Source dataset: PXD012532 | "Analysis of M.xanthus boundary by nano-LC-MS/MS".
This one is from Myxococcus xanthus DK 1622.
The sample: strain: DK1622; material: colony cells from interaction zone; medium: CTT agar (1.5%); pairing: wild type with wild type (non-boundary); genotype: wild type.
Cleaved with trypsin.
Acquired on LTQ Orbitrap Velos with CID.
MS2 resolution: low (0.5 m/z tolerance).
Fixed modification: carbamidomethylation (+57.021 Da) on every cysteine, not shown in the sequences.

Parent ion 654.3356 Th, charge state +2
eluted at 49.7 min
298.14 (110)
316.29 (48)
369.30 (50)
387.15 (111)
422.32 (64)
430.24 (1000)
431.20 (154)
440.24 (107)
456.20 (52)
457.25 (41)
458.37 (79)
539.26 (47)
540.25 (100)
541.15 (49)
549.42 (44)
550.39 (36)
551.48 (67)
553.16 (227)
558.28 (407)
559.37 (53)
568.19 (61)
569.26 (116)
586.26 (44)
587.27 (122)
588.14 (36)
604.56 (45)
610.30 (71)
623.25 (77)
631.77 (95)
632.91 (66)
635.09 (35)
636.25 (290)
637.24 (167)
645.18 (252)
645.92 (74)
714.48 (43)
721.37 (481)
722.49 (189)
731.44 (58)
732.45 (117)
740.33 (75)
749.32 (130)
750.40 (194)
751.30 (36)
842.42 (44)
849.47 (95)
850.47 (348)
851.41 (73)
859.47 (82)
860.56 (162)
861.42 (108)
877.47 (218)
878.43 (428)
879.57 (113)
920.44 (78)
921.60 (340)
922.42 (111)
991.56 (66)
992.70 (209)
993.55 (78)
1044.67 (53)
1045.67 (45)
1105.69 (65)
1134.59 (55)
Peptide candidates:
1. TTLAAQ(deam)YQPSAR, 80%
2. TTLAAQYQ(deam)PSAR, 10%
3. TTLAAQYQPSAR selected as M+1, 5%
Protein match: Transporter (MXAN_6976, Q1CWY2); Organism: Myxococcus xanthus
Assigned peaks for the first candidate: 430.24 -> y4; 721.37 -> y6; 878.43 -> b8; 558.28 -> y5; 850.47 -> y7; 921.60 -> y8; 645.18 -> prec-H2O 2+; 750.40 -> b7; 722.49 -> y6 M+1; 431.20 -> y4 M+1; 587.27 -> b6; 732.45 -> b7-H2O; 569.26 -> b6-H2O; 879.57 -> b8 M+1; 387.15 -> b4; 922.42 -> y8 M+1; 298.14 -> b3-H2O; 440.24 -> b5-H2O; 540.25 -> y5-H2O; 458.37 -> b5; 851.41 -> y7 M+1; 369.30 -> b4-H2O; 541.15 -> y5-H2O M+1; 316.29 -> b3; 588.14 -> b6 M+1; 751.30 -> b7 M+1